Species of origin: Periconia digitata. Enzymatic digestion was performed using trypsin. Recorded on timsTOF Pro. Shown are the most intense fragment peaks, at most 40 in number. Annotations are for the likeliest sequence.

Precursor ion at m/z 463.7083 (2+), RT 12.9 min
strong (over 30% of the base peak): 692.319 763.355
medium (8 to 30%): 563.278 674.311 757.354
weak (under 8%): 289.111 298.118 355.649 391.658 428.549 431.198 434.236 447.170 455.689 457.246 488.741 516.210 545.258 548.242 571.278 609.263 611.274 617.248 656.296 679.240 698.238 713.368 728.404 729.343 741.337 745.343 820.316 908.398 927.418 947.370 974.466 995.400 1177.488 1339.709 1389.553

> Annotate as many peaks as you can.
y3 434.236; internal-AEEW 516.210; y4 563.278; y5-H2O 674.311; y5 692.319; y6-H2O 745.343; y6 763.355

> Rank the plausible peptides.
YAEEWTK (0.99)